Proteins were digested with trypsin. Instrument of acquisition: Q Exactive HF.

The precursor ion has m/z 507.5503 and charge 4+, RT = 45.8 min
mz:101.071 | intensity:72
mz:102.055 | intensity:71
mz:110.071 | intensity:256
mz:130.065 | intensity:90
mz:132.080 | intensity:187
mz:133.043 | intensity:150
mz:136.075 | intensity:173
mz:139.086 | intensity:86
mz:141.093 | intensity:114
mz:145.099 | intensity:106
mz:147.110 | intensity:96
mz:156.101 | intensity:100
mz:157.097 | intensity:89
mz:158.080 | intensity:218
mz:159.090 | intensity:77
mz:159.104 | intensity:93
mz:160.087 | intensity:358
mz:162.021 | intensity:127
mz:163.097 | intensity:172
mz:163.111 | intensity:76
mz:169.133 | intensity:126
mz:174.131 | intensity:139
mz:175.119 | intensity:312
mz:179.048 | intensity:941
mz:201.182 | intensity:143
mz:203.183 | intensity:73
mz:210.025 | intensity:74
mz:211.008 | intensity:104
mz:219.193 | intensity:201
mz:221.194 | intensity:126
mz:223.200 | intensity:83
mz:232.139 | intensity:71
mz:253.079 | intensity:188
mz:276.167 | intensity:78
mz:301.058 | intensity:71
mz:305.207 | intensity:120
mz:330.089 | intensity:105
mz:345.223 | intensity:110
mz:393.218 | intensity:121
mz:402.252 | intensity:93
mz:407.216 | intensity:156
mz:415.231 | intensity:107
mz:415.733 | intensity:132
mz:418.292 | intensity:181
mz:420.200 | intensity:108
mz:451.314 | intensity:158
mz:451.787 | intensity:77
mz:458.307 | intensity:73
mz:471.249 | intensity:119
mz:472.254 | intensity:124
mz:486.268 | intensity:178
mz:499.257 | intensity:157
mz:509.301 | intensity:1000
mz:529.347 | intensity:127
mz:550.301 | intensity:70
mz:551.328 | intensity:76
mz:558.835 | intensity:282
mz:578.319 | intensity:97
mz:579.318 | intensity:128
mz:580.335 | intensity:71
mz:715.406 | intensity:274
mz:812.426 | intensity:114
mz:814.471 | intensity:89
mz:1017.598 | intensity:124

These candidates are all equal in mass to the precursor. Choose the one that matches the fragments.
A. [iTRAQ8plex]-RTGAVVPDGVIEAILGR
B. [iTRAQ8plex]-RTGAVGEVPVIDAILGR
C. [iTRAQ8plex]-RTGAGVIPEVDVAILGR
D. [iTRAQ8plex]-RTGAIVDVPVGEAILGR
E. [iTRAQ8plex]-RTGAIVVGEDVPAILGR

Answer: D
Matching b and y ions: 5 for A, 5 for B, 5 for C, 12 for D and 7 for E.

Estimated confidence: firm, 99%
Labelled peaks: 509.301 b7^2 | 175.119 y1 | 558.835 b8^2 | 715.406 y7 | 529.347 y5 | 1017.598 b7 | 345.223 y3 | 402.252 b5^2 | 814.471 y8 | 451.787 b6^2 | 458.307 y4 | 232.139 y2 | 102.055 imm E